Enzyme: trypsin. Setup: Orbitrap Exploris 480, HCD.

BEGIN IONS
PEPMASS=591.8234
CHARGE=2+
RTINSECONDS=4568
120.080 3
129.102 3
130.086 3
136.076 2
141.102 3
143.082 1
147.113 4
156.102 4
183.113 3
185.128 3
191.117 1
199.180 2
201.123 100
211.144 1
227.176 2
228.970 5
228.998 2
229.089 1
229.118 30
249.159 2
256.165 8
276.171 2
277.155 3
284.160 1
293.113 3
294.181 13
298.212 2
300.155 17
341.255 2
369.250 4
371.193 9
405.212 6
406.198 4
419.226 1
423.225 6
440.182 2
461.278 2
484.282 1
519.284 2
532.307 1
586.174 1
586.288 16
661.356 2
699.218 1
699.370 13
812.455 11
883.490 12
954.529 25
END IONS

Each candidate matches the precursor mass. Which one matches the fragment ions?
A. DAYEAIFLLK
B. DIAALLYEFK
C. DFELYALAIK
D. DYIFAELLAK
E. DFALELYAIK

B, DIAALLYEFK. Per candidate, the matched b and y ions number 1 for A, 11 for B, 1 for C, 1 for D and 1 for E.

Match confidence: 0.99
Matched peaks: 120.080 F immonium, 129.102 y1-H2O, 130.086 y1-NH3, 136.076 Y immonium, 143.082 internal AA, 147.113 y1, 185.128 internal IA, 199.180 internal LL-CO, 201.123 a2, 227.176 internal LL, 229.118 b2, 256.165 internal IAA, 276.171 y2-H2O, 277.155 y2-NH3, 293.113 internal YE, 294.181 y2, 298.212 internal ALL, 300.155 b3, 369.250 internal IAAL, 371.193 b4, 405.212 y3-H2O, 406.198 y3-NH3, 423.225 y3, 440.182 internal YEF, 461.278 internal ALLY, 519.284 internal LLYE, 586.288 y4, 699.370 y5, 812.455 y6, 883.490 y7, 954.529 y8